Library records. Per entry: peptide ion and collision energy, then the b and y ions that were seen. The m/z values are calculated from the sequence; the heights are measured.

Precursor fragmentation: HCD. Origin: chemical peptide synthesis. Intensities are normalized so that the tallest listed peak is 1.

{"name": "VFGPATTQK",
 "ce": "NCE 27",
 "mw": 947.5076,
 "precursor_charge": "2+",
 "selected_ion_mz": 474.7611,
 "x": [147.11, 247.14, 275.17, 304.17, 323.18, 351.69, 376.22, 425.23, 477.27, 548.30, 645.36, 702.38, 849.45],
 "I": [0.010, 0.210, 0.020, 0.060, 0.150, 0.080, 0.030, 0.080, 0.050, 0.040, 0.160, 1.000, 0.210],
 "assignment": ["y1+", "b2+", "y2+", "b3+", "y6++", "y7++", "y3+", "y8++", "y4+", "y5+", "y6+", "y7+", "y8+"]}

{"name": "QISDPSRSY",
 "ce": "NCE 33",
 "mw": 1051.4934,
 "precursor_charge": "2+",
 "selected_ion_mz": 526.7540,
 "x": [182.08, 242.15, 269.11, 305.15, 362.67, 425.21, 436.22, 512.25, 609.30, 724.33, 811.36, 924.44],
 "I": [0.020, 0.040, 0.020, 0.180, 0.010, 0.020, 0.030, 0.060, 1.000, 0.060, 0.340, 0.020],
 "assignment": ["y1+", "b2+", "y2+", "y5++", "y6++", "y3+", "b8++", "y4+", "y5+", "y6+", "y7+", "y8+"]}

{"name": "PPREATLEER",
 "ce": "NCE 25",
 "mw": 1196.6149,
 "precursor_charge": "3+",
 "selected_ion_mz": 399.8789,
 "x": [175.12, 276.15, 304.16, 326.67, 383.22, 433.20, 447.74, 502.26, 546.29, 550.79, 551.29, 647.34, 652.34],
 "I": [0.030, 0.010, 0.090, 0.030, 0.010, 0.080, 0.030, 0.020, 0.060, 1.000, 0.570, 0.010, 0.030],
 "assignment": ["y1+", "b5++", "y2+", "b6++", "b7++", "y3+", "b8++", "y8++", "y4+", "y9++", "b5+", "y5+", "b6+"]}

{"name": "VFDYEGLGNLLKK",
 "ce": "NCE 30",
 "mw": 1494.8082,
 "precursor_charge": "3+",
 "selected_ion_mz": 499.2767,
 "x": [147.11, 247.14, 275.21, 336.72, 362.17, 388.29, 393.27, 421.78, 486.30, 501.38, 567.83, 615.42, 625.34, 672.44, 698.88, 711.30, 785.52, 842.55, 971.59, 1134.65, 1249.68],
 "I": [0.140, 0.200, 0.200, 0.040, 0.100, 0.120, 0.030, 0.100, 0.180, 0.070, 0.520, 0.060, 0.950, 0.630, 1.000, 0.030, 0.130, 0.820, 0.420, 0.110, 0.010],
 "assignment": ["y1+", "b2+", "y2+", "y6++", "b3+", "y3+", "y7++", "y8++", "y9++", "y4+", "y10++", "y5+", "y11++", "y6+", "y12++", "b6+", "y7+", "y8+", "y9+", "y10+", "y11+"]}

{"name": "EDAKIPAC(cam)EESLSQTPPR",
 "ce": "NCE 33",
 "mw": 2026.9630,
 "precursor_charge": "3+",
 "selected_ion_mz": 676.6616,
 "x": [175.12, 185.12, 245.08, 272.17, 299.67, 316.11, 369.22, 444.21, 470.27, 507.73, 557.29, 572.25, 598.33, 685.36, 725.38, 736.35, 798.45, 885.48, 1014.52, 1143.56, 1230.53],
 "I": [0.140, 0.040, 0.060, 0.110, 0.010, 0.040, 0.760, 0.100, 0.410, 0.030, 0.280, 0.030, 0.300, 1.000, 0.070, 0.050, 0.250, 0.450, 0.190, 0.100, 0.050],
 "assignment": ["y1+", "y3++", "b2+", "y2+", "y5++", "b3+", "y3+", "b4+", "y4+", "b9++", "b5+", "b10++", "y5+", "y6+", "b7+", "y13++", "y7+", "y8+", "y9+", "y10+", "b11+"]}

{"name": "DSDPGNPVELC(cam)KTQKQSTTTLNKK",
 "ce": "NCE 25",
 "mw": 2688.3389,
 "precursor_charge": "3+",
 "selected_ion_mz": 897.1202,
 "x": [318.09, 586.21, 833.45, 889.99, 954.51, 1004.05, 1052.58, 1109.60, 1138.11, 1186.63],
 "I": [0.053, 0.210, 0.053, 0.105, 0.105, 0.053, 1.000, 0.053, 0.105, 0.263],
 "assignment": ["b3+", "b6+", "y14++", "y15++", "y16++", "y17++", "y18++", "y19++", "y20++", "y21++"]}

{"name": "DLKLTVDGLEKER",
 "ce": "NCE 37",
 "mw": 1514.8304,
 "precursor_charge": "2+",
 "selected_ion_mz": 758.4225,
 "x": [175.12, 229.12, 304.16, 357.21, 423.72, 432.26, 470.30, 473.25, 523.78, 561.30, 571.34, 580.32, 644.37, 670.41, 674.38, 700.91, 731.40, 785.44, 846.43, 945.50, 1046.55, 1159.63, 1287.73],
 "I": [0.360, 0.080, 0.050, 0.100, 0.020, 0.210, 0.380, 0.020, 0.040, 0.090, 0.070, 0.040, 0.140, 0.020, 0.040, 0.040, 1.000, 0.020, 0.440, 0.400, 0.990, 0.630, 0.040],
 "assignment": ["y1+", "b2+", "y2+", "b3+", "y7++", "y3+", "b4+", "y8++", "y9++", "y4+", "b5+", "y10++", "y11++", "b6+", "y5+", "y12++", "y6+", "b7+", "y7+", "y8+", "y9+", "y10+", "y11+"]}

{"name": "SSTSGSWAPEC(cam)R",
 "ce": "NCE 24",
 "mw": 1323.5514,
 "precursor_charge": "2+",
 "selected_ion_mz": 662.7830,
 "x": [175.07, 175.12, 276.12, 335.15, 363.15, 420.17, 464.19, 507.20, 525.23, 561.24, 575.75, 619.27, 632.28, 693.28, 764.32, 818.36, 905.39, 962.41, 1049.45, 1150.49],
 "I": [0.030, 0.020, 0.010, 0.050, 0.030, 0.030, 0.020, 0.050, 0.030, 1.000, 0.140, 0.020, 0.620, 0.050, 0.110, 0.370, 0.180, 0.280, 0.190, 0.040],
 "assignment": ["b2+", "y1+", "b3+", "y2+", "b4+", "b5+", "y3+", "b6+", "y9++", "y4+", "y10++", "y11++", "y5+", "b7+", "b8+", "y6+", "y7+", "y8+", "y9+", "y10+"]}

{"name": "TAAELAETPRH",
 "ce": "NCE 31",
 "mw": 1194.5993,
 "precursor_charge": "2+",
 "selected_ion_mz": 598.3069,
 "x": [156.08, 173.09, 244.13, 373.17, 409.23, 412.22, 486.26, 510.28, 557.29, 639.32, 710.36, 823.44, 952.48, 1023.52],
 "I": [0.420, 1.000, 0.680, 0.470, 0.450, 0.060, 0.100, 0.480, 0.050, 0.550, 0.830, 0.430, 0.140, 0.120],
 "assignment": ["y1+", "b2+", "b3+", "b4+", "y3+", "y7++", "b5+", "y4+", "b6+", "y5+", "y6+", "y7+", "y8+", "y9+"]}

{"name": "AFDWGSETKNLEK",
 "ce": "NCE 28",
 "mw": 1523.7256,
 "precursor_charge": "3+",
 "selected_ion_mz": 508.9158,
 "x": [147.11, 219.11, 276.16, 334.14, 366.72, 474.75, 503.26, 596.30, 631.38, 653.82, 727.35, 732.43, 861.47, 948.50, 1005.52],
 "I": [0.060, 0.160, 0.030, 0.060, 0.020, 0.030, 0.250, 0.410, 0.020, 1.000, 0.170, 0.030, 0.020, 0.030, 0.110],
 "assignment": ["y1+", "b2+", "y2+", "b3+", "y6++", "y8++", "y9++", "y10++", "y5+", "y11++", "y12++", "y6+", "y7+", "y8+", "y9+"]}